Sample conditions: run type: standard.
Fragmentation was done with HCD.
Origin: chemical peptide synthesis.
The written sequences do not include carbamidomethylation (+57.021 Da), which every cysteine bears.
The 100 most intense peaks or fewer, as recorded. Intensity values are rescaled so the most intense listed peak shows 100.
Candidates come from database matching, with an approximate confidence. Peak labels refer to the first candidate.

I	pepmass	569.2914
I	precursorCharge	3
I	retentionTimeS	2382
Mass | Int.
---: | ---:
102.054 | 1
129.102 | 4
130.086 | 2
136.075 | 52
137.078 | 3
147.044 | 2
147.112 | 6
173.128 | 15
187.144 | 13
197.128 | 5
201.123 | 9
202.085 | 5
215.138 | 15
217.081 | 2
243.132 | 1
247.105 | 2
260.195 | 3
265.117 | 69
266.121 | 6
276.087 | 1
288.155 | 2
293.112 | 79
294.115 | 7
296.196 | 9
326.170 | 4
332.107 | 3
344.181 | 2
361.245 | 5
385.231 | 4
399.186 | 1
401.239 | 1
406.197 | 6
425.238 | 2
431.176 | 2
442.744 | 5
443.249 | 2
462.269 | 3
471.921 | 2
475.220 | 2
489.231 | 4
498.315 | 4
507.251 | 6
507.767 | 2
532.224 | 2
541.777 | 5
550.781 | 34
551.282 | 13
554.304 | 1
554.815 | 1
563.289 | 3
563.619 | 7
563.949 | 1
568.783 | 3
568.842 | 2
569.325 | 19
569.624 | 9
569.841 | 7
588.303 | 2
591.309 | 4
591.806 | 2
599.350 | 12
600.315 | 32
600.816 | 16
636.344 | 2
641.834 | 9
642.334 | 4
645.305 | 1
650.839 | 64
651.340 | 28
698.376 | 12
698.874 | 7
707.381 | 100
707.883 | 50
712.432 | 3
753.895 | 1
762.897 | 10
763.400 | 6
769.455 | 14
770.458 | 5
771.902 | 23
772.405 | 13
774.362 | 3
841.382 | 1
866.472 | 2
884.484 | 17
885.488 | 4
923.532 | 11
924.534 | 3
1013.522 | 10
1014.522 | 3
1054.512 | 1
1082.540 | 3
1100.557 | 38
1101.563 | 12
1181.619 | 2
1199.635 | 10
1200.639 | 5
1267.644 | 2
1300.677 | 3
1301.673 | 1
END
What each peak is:
y1 +K: 147.112
y2 +L: 260.195
y3 +T: 361.245
y5 +TH: 599.350
y6 +L: 712.432
y7 +G: 769.455
y7²⁺: 385.231
y8 +D: 884.484
y8²⁺: 442.744
y9 +E: 1013.522
y10 +S: 1100.557
y10²⁺: 550.781
y11²⁺ +V: 600.315
y12 +T: 1300.677
y12²⁺: 650.839
y13²⁺ +I: 707.381
y13³⁺: 471.921
y14²⁺ +E: 771.902
b2 +YE: 293.112
b3 +I: 406.197
y1-H2O: 129.102
y1-NH3: 130.086
y8-H2O: 866.472
y10-H2O: 1082.540
y10-H2O²⁺: 541.777
y11-H2O: 1181.619
y11-H2O²⁺: 591.309
y12-H2O²⁺: 641.834
y13-H2O²⁺: 698.376
y14-H2O²⁺: 762.897
b4-H2O: 489.231
b5-H2O: 588.303
a2: 265.117
parent-H2O³⁺: 563.289
parent-NH3³⁺: 563.619
internal-TV-CO: 173.128
internal-IT-CO: 187.144
internal-IT-H2O: 197.128
internal-TV: 201.123
internal-IT: 215.138
internal-SE: 217.081
internal-EI: 243.132
internal-TVS: 288.155
internal-EIT-H2O: 326.170
internal-SED: 332.107
internal-EIT: 344.181
internal-ITVS: 401.239
internal-VSED: 431.176
internal-EITV: 443.249
immonium E: 102.054
immonium Y: 136.075
immonium Y M+1: 137.078
a2 M+1: 266.121
b2 M+1: 294.115
y10²⁺ M+1: 551.282
parent-NH3³⁺ M+1: 563.949
y11-H2O²⁺ M+1: 591.806
y11²⁺ M+1: 600.816
y12-H2O²⁺ M+1: 642.334
y12²⁺ M+1: 651.340
y13-H2O²⁺ M+1: 698.874
y13²⁺ M+1: 707.883
y14-H2O²⁺ M+1: 763.400
y7 M+1: 770.458
y14²⁺ M+1: 772.405
y8 M+1: 885.488
y9 M+1: 1014.522
y10 M+1: 1101.563
y12 M+1: 1301.673
Best candidate: YEITVSEDGLTHTLK
Estimated confidence: 0.99
Modified residues: none | Molecular formula: C75H120N18O27 | Monoisotopic mass: 1704.8570 Da | Precursor error: -2.7 ppm | Bond coverage: 13 of 14 | Residues the ladder does not order: T11-H12